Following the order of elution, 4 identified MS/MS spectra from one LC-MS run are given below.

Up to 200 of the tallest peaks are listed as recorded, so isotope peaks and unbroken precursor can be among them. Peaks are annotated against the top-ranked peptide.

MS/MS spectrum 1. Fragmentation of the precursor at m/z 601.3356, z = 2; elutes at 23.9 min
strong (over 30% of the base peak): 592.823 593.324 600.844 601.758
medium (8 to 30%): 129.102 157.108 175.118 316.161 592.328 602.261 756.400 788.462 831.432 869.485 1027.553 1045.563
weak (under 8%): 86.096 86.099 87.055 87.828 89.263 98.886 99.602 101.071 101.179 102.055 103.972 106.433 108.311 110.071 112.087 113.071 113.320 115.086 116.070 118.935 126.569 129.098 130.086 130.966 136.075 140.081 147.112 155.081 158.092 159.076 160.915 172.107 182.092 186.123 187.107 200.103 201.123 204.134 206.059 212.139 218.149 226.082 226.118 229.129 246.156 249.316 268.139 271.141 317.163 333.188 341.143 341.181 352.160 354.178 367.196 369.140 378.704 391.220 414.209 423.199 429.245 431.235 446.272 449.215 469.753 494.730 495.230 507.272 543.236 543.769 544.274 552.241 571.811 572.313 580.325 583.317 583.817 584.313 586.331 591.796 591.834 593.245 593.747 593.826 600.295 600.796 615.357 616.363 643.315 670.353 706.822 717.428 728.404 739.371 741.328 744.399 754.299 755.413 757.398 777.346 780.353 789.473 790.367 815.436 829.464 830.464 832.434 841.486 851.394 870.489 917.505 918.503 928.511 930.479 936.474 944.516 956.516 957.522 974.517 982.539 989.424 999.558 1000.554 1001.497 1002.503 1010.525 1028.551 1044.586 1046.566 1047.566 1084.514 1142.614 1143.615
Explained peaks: [(86.096, "immonium L/I"), (101.071, "immonium Q"), (112.087, "immonium R-NH3"), (157.108, "y1-H2O"), (158.092, "y1-NH3"), (159.076, "internal AS"), (175.118, "y1"), (201.123, "internal IS"), (229.129, "y2-NH3"), (246.156, "y2"), (268.139, "b2-NH3"), (316.161, "y3-NH3"), (317.163, "y3-NH3 isotope"), (333.188, "y3"), (378.704, "b7++"), (414.209, "b3"), (429.245, "y4-NH3"), (446.272, "y4"), (469.753, "b9-H2O++"), (592.328, "parent-H2O++"), (592.823, "parent-NH3++"), (593.324, "parent-NH3++ isotope"), (593.826, "parent-NH3++ 2nd isotope"), (643.315, "b6"), (717.428, "y7"), (728.404, "a7"), (739.371, "b7-NH3"), (756.400, "b7"), (757.398, "b7 isotope"), (788.462, "y8"), (841.486, "a8"), (869.485, "b8"), (870.489, "b8 isotope"), (917.505, "y9"), (918.503, "y9 isotope"), (956.516, "b9"), (957.522, "b9 isotope"), (999.558, "a10"), (1000.554, "a10 isotope"), (1010.525, "b10-NH3"), (1027.553, "b10"), (1028.551, "b10 isotope"), (1045.563, "y10"), (1046.566, "y10 isotope"), (1047.566, "y10 2nd isotope")]
Top hit: RQQ[+0.9840]ASAIISAR, probability 0.98

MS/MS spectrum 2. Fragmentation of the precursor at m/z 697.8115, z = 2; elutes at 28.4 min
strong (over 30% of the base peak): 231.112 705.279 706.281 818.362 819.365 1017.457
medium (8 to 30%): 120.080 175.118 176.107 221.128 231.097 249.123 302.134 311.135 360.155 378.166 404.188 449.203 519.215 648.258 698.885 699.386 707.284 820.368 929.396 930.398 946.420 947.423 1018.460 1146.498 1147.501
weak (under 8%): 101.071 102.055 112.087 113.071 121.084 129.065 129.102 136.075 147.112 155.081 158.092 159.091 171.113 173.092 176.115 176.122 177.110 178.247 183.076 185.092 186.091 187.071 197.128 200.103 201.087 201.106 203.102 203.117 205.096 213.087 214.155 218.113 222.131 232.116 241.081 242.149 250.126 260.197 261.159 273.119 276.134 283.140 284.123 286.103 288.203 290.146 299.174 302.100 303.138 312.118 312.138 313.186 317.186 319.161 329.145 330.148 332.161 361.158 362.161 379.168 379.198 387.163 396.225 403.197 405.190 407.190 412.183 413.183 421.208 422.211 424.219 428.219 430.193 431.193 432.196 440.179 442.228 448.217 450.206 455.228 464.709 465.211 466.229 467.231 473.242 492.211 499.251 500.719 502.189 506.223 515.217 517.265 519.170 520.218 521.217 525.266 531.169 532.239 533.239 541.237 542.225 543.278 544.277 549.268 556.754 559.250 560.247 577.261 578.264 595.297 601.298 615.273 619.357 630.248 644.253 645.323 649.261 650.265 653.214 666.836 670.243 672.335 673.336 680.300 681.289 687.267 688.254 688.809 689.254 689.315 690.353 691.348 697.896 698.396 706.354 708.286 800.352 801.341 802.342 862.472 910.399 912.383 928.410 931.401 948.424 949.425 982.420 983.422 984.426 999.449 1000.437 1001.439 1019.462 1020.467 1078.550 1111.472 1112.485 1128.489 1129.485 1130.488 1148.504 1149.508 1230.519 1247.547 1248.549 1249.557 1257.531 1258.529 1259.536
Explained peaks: [(101.071, "immonium Q"), (102.055, "immonium E"), (112.087, "immonium R-NH3"), (120.080, "immonium F"), (121.084, "immonium F isotope"), (158.092, "y1-NH3"), (171.113, "internal LG"), (173.092, "internal EA-CO"), (175.118, "y1"), (176.122, "y1 isotope"), (183.076, "internal EA-H2O"), (187.071, "internal GE"), (200.103, "internal AQ"), (201.087, "internal EA"), (201.106, "internal AQ isotope"), (203.102, "internal TE-CO"), (213.087, "internal TE-H2O"), (214.155, "internal QL-CO"), (221.128, "a2"), (222.131, "a2 isotope"), (231.097, "internal TE"), (231.112, "b2-H2O"), (232.116, "b2-H2O isotope"), (242.149, "internal QL"), (249.123, "b2"), (250.126, "b2 isotope"), (273.119, "y2-NH3"), (284.123, "internal TEA-H2O"), (290.146, "y2"), (302.100, "internal GED"), (302.134, "internal TEA"), (303.138, "internal TEA isotope"), (311.135, "internal EAQ-H2O"), (312.138, "internal EAQ-H2O isotope"), (313.186, "internal AQL"), (329.145, "internal EAQ"), (330.148, "internal EAQ isotope"), (360.155, "b3-H2O"), (361.158, "b3-H2O isotope"), (362.161, "b3-H2O 2nd isotope"), (378.166, "b3"), (379.168, "b3 isotope"), (387.163, "y3-NH3"), (404.188, "y3"), (405.190, "y3 isotope"), (421.208, "a4"), (422.211, "a4 isotope"), (430.193, "internal TEAQ"), (431.193, "b4-H2O"), (432.196, "b4-H2O isotope"), (442.228, "internal EAQL"), (449.203, "b4"), (450.206, "b4 isotope"), (464.709, "y8-H2O++"), (465.211, "y8-H2O++ isotope"), (500.719, "y9-NH3++"), (502.189, "y4-NH3"), (519.215, "y4"), (520.218, "y4 isotope"), (521.217, "y4 2nd isotope"), (549.268, "a5"), (559.250, "b5-H2O"), (577.261, "b5"), (578.264, "b5 isotope"), (615.273, "y11-H2O++"), (630.248, "y5-H2O"), (648.258, "y5"), (649.261, "y5 isotope"), (650.265, "y5 2nd isotope"), (672.335, "b6-H2O"), (673.336, "b6-H2O isotope"), (687.267, "y6-H2O"), (688.254, "y6-NH3"), (688.809, "parent-H2O++"), (689.254, "y6-NH3 isotope"), (689.315, "parent-H2O++ isotope"), (705.279, "y6"), (706.281, "y6 isotope"), (707.284, "y6 2nd isotope"), (708.286, "y6 3rd isotope"), (800.352, "y7-H2O"), (801.341, "y7-NH3"), (802.342, "y7-NH3 isotope"), (818.362, "y7"), (819.365, "y7 isotope"), (820.368, "y7 2nd isotope"), (928.410, "y8-H2O"), (929.396, "y8-NH3"), (930.398, "y8-NH3 isotope"), (931.401, "y8-NH3 2nd isotope"), (946.420, "y8"), (947.423, "y8 isotope"), (948.424, "y8 2nd isotope"), (949.425, "y8 3rd isotope"), (999.449, "y9-H2O"), (1000.437, "y9-NH3"), (1001.439, "y9-NH3 isotope"), (1017.457, "y9"), (1018.460, "y9 isotope"), (1019.462, "y9 2nd isotope"), (1020.467, "y9 3rd isotope"), (1128.489, "y10-H2O"), (1129.485, "y10-H2O isotope"), (1130.488, "y10-H2O 2nd isotope"), (1146.498, "y10"), (1147.501, "y10 isotope"), (1148.504, "y10 2nd isotope"), (1149.508, "y10 3rd isotope"), (1230.519, "y11-NH3"), (1247.547, "y11"), (1248.549, "y11 isotope"), (1249.557, "y11 2nd isotope")]
Top hit: FTEAQLGEDNDR, probability 0.99

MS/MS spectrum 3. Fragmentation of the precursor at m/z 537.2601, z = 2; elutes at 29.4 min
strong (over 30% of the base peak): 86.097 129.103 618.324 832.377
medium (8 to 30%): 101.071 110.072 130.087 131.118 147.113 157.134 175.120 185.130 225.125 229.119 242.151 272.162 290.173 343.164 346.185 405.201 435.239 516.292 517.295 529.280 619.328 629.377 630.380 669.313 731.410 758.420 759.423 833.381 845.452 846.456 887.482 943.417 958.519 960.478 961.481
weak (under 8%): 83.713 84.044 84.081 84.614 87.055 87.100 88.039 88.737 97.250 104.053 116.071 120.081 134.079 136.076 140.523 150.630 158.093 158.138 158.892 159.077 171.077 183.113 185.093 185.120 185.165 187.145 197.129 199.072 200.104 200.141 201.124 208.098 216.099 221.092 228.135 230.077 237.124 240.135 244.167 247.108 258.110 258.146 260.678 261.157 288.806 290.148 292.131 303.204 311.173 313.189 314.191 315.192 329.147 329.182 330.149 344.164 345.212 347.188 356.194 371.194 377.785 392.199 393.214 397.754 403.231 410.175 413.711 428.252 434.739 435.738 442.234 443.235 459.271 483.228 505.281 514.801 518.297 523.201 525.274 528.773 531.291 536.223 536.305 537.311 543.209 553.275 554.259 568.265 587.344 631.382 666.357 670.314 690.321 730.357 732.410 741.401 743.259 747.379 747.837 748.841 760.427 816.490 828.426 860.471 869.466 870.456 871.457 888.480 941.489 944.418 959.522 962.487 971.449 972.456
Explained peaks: [(84.044, "immonium Q-NH3"), (84.081, "immonium K-NH3"), (86.097, "immonium L/I"), (87.100, "immonium L/I isotope"), (88.039, "immonium D"), (101.071, "immonium Q"), (129.103, "y1-H2O"), (130.087, "y1-NH3"), (136.076, "immonium Y"), (147.113, "y1"), (225.125, "b2-NH3"), (242.151, "b2"), (272.162, "y2-H2O"), (290.173, "y2"), (405.201, "y3"), (543.209, "internal YTYD"), (568.265, "y4"), (669.313, "y5"), (670.314, "y5 isotope"), (832.377, "y6"), (833.381, "y6 isotope"), (943.417, "y7-NH3"), (944.418, "y7-NH3 isotope")]
Top hit: LQYTYDE[+14.0157]K, probability 0.90

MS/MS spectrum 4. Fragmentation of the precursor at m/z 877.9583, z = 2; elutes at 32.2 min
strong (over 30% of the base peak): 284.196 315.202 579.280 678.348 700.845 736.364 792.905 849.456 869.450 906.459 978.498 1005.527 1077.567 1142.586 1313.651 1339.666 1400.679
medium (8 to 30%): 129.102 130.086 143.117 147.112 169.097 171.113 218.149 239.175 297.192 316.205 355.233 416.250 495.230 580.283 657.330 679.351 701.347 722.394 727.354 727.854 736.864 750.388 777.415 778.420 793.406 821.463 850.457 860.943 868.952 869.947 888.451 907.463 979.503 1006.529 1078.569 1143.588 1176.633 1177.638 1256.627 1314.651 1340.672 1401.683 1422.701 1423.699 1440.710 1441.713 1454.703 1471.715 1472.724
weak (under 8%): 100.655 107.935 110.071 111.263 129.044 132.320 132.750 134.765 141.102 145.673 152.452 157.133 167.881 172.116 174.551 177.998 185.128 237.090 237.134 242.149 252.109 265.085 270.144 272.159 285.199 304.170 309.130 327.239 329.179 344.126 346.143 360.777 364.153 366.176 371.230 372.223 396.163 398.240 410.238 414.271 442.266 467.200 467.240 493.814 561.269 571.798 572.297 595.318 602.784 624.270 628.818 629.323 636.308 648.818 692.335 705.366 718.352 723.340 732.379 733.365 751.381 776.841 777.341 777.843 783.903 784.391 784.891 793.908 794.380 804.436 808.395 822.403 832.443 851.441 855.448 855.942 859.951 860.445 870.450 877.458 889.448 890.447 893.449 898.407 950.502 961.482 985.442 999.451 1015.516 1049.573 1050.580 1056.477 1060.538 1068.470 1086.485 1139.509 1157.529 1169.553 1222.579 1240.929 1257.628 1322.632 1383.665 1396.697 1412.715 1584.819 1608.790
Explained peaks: [(110.071, "immonium H"), (129.102, "y1-H2O"), (130.086, "y1-NH3"), (141.102, "internal PA-CO"), (143.117, "a2"), (147.112, "y1"), (157.133, "internal LA-CO"), (169.097, "internal PA"), (171.113, "b2"), (172.116, "b2 isotope"), (185.128, "internal LA"), (218.149, "y2"), (237.090, "internal M[+31.9898]T-CO"), (237.134, "internal HV"), (252.109, "internal NH"), (265.085, "internal M[+31.9898]T"), (270.144, "internal TPA"), (272.159, "internal LAS"), (284.196, "b3"), (285.199, "b3 isotope"), (297.192, "y3-H2O"), (309.130, "internal GNH"), (315.202, "y3"), (316.205, "y3 isotope"), (327.239, "a4"), (329.179, "internal LASG"), (346.143, "internal VM[+31.9898]T-H2O"), (355.233, "b4"), (364.153, "internal VM[+31.9898]T"), (366.176, "internal HVE"), (396.163, "internal SGNH"), (398.240, "y4-H2O"), (414.271, "a5"), (416.250, "y4"), (442.266, "b5"), (561.269, "y5-H2O"), (571.798, "y10++"), (572.297, "y10++ isotope"), (579.280, "y5"), (580.283, "y5 isotope"), (595.318, "b7-H2O"), (628.818, "y11++"), (629.323, "y11++ isotope"), (648.818, "y12-NH3++"), (657.330, "y12++"), (678.348, "y6"), (679.351, "y6 isotope"), (692.335, "y13-NH3++"), (700.845, "y13++"), (701.347, "y13++ isotope"), (722.394, "a8"), (727.354, "y14-H2O++"), (727.854, "y14-H2O++ isotope"), (732.379, "b8-H2O"), (733.365, "b8-NH3"), (736.364, "y14++"), (736.864, "y14++ isotope"), (750.388, "b8"), (777.415, "y7"), (778.420, "y7 isotope"), (783.903, "y15-H2O++"), (784.391, "y15-NH3++"), (784.891, "y15-NH3++ isotope"), (792.905, "y15++"), (793.406, "y15++ isotope"), (793.908, "y15++ 2nd isotope"), (821.463, "a9"), (849.456, "b9"), (850.457, "b9 isotope"), (868.952, "parent-H2O++"), (869.450, "parent-NH3++"), (869.947, "parent-NH3++ isotope"), (870.450, "parent-NH3++ 2nd isotope"), (888.451, "y8-H2O"), (889.448, "y8-H2O isotope"), (890.447, "y8-H2O 2nd isotope"), (906.459, "y8"), (907.463, "y8 isotope"), (950.502, "a10"), (978.498, "b10"), (979.503, "b10 isotope"), (1005.527, "y9"), (1006.529, "y9 isotope"), (1049.573, "a11"), (1050.580, "a11 isotope"), (1060.538, "b11-NH3"), (1077.567, "b11"), (1078.569, "b11 isotope"), (1142.586, "y10"), (1143.588, "y10 isotope"), (1176.633, "b12"), (1177.638, "b12 isotope"), (1256.627, "y11"), (1257.628, "y11 isotope"), (1313.651, "y12"), (1314.651, "y12 isotope"), (1322.632, "b13-NH3"), (1339.666, "b13"), (1340.672, "b13 isotope"), (1383.665, "y13-NH3"), (1400.679, "y13"), (1401.683, "y13 isotope"), (1412.715, "a14"), (1422.701, "b14-H2O"), (1423.699, "b14-H2O isotope"), (1440.710, "b14"), (1441.713, "b14 isotope"), (1454.703, "y14-NH3"), (1471.715, "y14"), (1472.724, "y14 isotope"), (1608.790, "b16")]
Top hit: GLLASGNHVEVVM[+31.9898]TPAK, probability 0.90

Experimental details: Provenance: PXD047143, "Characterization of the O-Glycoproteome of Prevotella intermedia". Biological source: Prevotella intermedia ATCC 25611 = DSM 20706. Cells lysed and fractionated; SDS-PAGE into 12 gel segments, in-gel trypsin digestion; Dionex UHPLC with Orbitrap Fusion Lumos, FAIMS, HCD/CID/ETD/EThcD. Proteolysis was carried out with trypsin. Run on Orbitrap Fusion Lumos.